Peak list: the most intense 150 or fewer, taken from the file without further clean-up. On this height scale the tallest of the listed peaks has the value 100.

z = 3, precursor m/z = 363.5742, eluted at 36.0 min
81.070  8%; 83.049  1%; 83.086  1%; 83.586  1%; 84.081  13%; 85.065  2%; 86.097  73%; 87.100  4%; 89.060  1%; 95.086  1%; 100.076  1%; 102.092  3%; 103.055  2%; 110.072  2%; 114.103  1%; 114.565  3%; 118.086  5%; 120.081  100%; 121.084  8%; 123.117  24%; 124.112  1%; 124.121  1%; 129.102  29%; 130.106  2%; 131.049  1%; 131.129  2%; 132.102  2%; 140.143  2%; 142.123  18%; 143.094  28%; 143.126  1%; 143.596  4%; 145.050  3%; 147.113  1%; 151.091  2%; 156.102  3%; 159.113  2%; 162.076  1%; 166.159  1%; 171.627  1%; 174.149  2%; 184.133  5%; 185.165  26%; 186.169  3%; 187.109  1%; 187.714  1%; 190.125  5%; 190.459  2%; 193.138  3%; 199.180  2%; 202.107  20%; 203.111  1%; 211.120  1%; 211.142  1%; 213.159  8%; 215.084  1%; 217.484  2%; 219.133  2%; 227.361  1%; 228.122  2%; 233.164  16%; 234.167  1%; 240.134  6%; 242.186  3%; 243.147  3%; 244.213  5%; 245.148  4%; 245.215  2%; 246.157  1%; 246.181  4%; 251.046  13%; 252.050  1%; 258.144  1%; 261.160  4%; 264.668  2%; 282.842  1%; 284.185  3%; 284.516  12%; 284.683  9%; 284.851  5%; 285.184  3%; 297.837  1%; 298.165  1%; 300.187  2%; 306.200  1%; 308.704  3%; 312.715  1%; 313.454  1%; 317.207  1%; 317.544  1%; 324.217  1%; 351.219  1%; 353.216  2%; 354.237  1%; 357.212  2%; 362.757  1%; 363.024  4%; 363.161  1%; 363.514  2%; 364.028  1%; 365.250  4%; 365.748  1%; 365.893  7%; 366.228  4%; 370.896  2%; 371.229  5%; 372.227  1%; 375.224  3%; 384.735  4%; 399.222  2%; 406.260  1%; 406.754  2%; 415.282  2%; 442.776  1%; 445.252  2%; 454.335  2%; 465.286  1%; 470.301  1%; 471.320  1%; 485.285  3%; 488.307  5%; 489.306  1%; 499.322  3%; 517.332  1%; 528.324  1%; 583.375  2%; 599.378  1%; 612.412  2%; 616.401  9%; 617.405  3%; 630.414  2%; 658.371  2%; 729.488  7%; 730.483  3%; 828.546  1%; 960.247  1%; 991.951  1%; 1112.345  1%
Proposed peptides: {"FLVIKLEKV": "99%"}
Modifications: none
Formula: C54H93N11O12
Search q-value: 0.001
Marked peaks: 118.086 = y1, 246.181 = y2, 375.224 = y3, 488.307 = y4, 616.401 = y5, 308.704 = y5^2, 729.488 = y6, 365.250 = y6^2, 828.546 = y7, 471.320 = y8^2, 261.160 = b2, 100.076 = y1-H2O, 357.212 = y3-H2O, 470.301 = y4-H2O, 599.378 = y5-NH3, 243.147 = b2-H2O, 233.164 = a2, 185.165 = int. LV-CO, 213.159 = int. LV, 240.134 = int. EK-H2O, 242.186 = int. IK, 258.144 = int. EK, 353.216 = int. KLE-H2O, 371.229 = int. KLE, 454.335 = int. LVIK, 499.322 = int. KLEK, 84.081 = immonium K-NH3, 86.097 = immonium L/I, 120.081 = immonium F, 87.100 = immonium L/I 13C, 121.084 = immonium F 13C, 186.169 = int. LV-CO 13C, 234.167 = a2 13C, 365.748 = y6^2 13C, 489.306 = y4 13C, 617.405 = y5 13C

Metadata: The specimen is from Homo sapiens. Immunopeptidomes of renal cell carcinoma tumours from 13 patients were profiled to find tumour-specific HLA class I ligands and neoantigens. Patient exome sequencing gave personalised protein databases. Peptides were identified by database search and de novo sequencing, and each tumour's peptides were fractionated and run as a fraction series. Experimental condition: material: kidney tumour tissue; clinical group: renal cell carcinoma; extract: HLA class I immunopeptides (W6/32 immunoprecipitation); fraction: 6. The peptides under study were measured in the absence of a protease digestion step. Tandem mass spectra were obtained on Q Exactive HF.